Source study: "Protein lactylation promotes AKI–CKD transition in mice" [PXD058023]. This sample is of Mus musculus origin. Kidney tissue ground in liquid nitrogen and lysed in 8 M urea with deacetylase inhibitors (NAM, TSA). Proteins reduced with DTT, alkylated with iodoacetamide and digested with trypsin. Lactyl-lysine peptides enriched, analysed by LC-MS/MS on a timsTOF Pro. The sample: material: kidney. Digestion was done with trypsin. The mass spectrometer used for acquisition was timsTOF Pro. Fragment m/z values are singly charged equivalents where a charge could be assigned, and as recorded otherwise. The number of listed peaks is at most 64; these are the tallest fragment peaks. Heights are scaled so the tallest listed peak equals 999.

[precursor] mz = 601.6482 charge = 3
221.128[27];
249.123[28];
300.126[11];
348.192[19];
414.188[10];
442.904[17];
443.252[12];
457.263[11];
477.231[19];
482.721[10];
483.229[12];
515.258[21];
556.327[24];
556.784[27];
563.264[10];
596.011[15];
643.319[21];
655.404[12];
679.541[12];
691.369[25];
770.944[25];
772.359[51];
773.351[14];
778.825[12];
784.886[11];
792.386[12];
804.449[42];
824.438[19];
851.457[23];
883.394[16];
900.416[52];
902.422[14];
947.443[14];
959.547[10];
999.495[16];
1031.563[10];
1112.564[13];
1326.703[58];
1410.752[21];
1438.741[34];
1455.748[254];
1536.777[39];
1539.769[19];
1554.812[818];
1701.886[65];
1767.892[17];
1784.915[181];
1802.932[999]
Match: TFVEK[hydroxyisobutyryl]LVQEQGSHSK
Posterior probability: 0.90
Mods: hydroxyisobutyrylation on K5; Chemical formula: C79H127N21O27; Calculated mass: 1801.9210 Da; Mass error: +1.0 ppm; Intensity explained: 83%; Protein's organism: Mus musculus; Measured neutral mass: 1801.923 Da
Ions assigned: a2 (221.128), b2 (249.123), b3 (348.192), b7-18^2 (443.252), internal EK[hydroxyisobutyryl]L (457.263), b4 (477.231), y5 (515.258), y10^2 (556.784), y6 (643.319), b5 (691.369), y7 (772.359), b6 (804.449), y14^2 (851.457), y8-17 (883.394), y8 (900.416), y9 (999.495), b8 (1031.563), y10 (1112.564), y11 (1326.703), y12-17 (1438.741), y12 (1455.748), y13 (1554.812), y14 (1701.886), precursor (1802.932)